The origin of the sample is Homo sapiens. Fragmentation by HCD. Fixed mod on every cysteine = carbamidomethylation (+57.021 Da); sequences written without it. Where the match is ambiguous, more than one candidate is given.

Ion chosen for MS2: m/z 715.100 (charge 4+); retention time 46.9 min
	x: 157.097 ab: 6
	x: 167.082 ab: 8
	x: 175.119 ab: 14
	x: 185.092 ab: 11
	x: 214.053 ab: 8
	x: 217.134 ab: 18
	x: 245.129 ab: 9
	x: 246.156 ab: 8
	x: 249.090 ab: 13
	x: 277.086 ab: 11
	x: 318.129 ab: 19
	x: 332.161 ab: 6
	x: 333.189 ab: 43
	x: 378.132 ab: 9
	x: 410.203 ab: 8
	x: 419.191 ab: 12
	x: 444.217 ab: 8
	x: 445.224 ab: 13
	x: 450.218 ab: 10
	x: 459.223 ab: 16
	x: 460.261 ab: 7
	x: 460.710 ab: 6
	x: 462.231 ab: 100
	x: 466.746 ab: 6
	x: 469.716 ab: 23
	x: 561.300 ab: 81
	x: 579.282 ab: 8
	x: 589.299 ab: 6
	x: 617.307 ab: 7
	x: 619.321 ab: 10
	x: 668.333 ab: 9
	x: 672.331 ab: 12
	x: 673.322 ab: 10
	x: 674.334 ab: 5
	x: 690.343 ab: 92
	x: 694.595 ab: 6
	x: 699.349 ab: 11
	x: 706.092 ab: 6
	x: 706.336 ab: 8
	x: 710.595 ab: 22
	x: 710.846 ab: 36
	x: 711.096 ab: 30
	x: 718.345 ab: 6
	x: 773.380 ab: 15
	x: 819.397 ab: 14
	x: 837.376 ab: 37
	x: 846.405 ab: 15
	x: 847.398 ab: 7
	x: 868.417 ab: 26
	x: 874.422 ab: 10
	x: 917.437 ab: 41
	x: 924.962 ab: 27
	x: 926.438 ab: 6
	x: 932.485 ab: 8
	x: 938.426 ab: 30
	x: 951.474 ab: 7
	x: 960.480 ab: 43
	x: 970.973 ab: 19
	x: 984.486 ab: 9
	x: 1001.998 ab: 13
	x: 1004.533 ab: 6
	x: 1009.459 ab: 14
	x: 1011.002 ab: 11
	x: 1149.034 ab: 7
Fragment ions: {"175.119": "y1 +R", "246.156": "y2 +A", "333.189": "y3 +S", "462.231": "y4 +E", "561.300": "y5 +V", "690.343": "y6 +E", "837.376": "y7 +M(ox)", "419.191": "y7++", "938.426": "y8 +T", "469.716": "y8++", "1009.459": "y9 +A", "970.973": "y18++", "245.129": "b2 +PF", "332.161": "b3 +S", "589.299": "b5 +KE", "718.345": "b6 +E", "846.405": "b8 +GA", "917.437": "b9 +A", "459.223": "b9++", "868.417": "b17++", "579.282": "b17+++", "924.962": "b18++ +L", "960.480": "b19++ +A", "1011.002": "b20++ +T", "674.334": "b20+++", "1149.034": "b22++ +M(ox)E", "444.217": "y4-H2O", "672.331": "y6-H2O", "673.322": "y6-NH3", "773.380": "y7-CH4SO", "874.422": "y8-CH4SO", "460.710": "y8-H2O++", "450.218": "b9-H2O++", "951.474": "b19-H2O++", "1001.998": "b20-H2O++", "217.134": "a2", "710.595": "parent-H2O++++", "710.846": "parent-NH3++++", "157.097": "internal PS-CO", "167.082": "internal PS-H2O", "185.092": "internal PS", "249.090": "internal TM(ox)", "277.086": "internal M(ox)E", "378.132": "internal TM(ox)E", "619.321": "internal PSPTHV", "711.096": "parent-NH3++++ 13C"}
Best candidate: PFSKEEGAAPSPTHVAELATM(ox)EVESAR
Confidence in the match: near certain
Modified residues: oxidation on M21
Calculated monoisotopic mass: 2856.3600 Da
Intensity explained: 86%
Bonds covered: 16 of 26
Protein: Sorting nexin-15 (SNX15, Q9NRS6)
Location: 217-243
Protein's organism: Homo sapiens